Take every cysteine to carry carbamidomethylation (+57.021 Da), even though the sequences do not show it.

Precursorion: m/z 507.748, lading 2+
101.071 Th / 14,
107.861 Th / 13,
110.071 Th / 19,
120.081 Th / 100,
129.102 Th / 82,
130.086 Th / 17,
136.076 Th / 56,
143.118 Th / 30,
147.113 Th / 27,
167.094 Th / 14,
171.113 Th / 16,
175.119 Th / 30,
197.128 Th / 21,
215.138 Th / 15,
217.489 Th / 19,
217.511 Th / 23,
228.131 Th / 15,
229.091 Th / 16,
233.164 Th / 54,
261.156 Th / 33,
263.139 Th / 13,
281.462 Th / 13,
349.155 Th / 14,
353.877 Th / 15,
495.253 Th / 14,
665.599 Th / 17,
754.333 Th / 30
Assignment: LFSGDYANK
Assignment confidence: 98%
Runners-up: n/a
Calculated mass: 1013.4818 Da
Intensity explained: 57%
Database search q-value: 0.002
Source protein: Uncharacterized protein (H312_00892, A0A059F3Z8)
Organism: Anncaliia algerae
Fragment matches:
101.071 Th / 14 = n/a,
107.861 Th / 13 = n/a,
110.071 Th / 19 = n/a,
120.081 Th / 100 = imm. F,
129.102 Th / 82 = y1-H2O,
130.086 Th / 17 = y1-NH3,
136.076 Th / 56 = imm. Y,
143.118 Th / 30 = n/a,
147.113 Th / 27 = y1,
167.094 Th / 14 = n/a,
171.113 Th / 16 = n/a,
175.119 Th / 30 = n/a,
197.128 Th / 21 = n/a,
215.138 Th / 15 = n/a,
217.489 Th / 19 = n/a,
217.511 Th / 23 = n/a,
228.131 Th / 15 = n/a,
229.091 Th / 16 = n/a,
233.164 Th / 54 = a2,
261.156 Th / 33 = b2,
263.139 Th / 13 = n/a,
281.462 Th / 13 = n/a,
349.155 Th / 14 = n/a,
353.877 Th / 15 = n/a,
495.253 Th / 14 = y4,
665.599 Th / 17 = n/a,
754.333 Th / 30 = b7

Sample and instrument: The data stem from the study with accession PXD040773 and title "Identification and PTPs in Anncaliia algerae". The biological source of the sample is Anncaliia algerae. Spores germinated 2 h at 20 °C; polar tubes sonicated and purified by centrifugation; proteins extracted (total SDS/DTT, SDS, or sequential SDS then DTT), trypsin digested; nano-LC C18, Q Exactive HF-X, data-dependent acquisition, Mascot search. Sample conditions: material: purified polar tubes from germinated spores; extract: total extract: 2.5% SDS with 100 mM DTT. For digestion, trypsin was used. Tandem mass spectra were obtained by HCD.